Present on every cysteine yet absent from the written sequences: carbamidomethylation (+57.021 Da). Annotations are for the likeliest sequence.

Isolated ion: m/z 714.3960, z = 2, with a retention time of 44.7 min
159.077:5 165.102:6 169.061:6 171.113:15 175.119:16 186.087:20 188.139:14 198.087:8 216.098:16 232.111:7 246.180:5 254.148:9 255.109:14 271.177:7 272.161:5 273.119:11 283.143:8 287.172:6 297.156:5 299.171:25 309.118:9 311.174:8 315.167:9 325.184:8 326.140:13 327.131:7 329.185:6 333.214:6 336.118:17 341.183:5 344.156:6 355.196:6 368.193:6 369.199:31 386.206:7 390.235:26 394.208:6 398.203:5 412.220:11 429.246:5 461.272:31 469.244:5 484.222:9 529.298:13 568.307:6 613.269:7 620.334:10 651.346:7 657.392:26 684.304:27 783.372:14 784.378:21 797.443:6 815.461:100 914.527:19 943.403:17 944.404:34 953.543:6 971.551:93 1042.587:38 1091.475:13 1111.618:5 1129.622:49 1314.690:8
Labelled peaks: 246.180 y2+; 333.214 y3+; 390.235 y4+; 461.272 y5+; 657.392 y7+; 815.461 y9+; 914.527 y10+; 971.551 y11+; 1042.587 y12+; 1129.622 y13+; 1314.690 y15+; 171.113 b2+; 299.171 b3+; 386.206 b4+; 797.443 y9-H2O+; 953.543 y11-H2O+; 1111.618 y13-H2O+; 620.334 y14-H2O++; 368.193 b4-H2O+; 271.177 a3+; 159.077 int. SA; 186.087 int. GQ; 198.087 int. QS-H2O; 216.098 int. QS; 254.148 int. GPV; 255.109 int. GQS-H2O; 273.119 int. GQS; 315.167 int. SAGV; 325.184 int. GPVA; 344.156 int. GQSA; 355.196 int. VTGP; 412.220 int. PVAGS
First choice: IGQSAGVTGPVAGSVK - confident
Modifications: none | Error: -0.4 ppm | Protein match: Branched-chain amino acid ABC transporter, periplasmic component (Rmet_5877, Q1LAU0) | Residues: 36-51 | Residues whose order the peaks leave open: T8-G9, P10-V11, V15-K16

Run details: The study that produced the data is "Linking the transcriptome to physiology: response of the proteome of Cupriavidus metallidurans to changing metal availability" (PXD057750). Organism: Cupriavidus metallidurans CH34. Experimental condition: medium: Tris-buffered mineral salt medium with sodium gluconate. Protease used: trypsin. Instrument used: Orbitrap Exploris 480. Fragmentation used: HCD.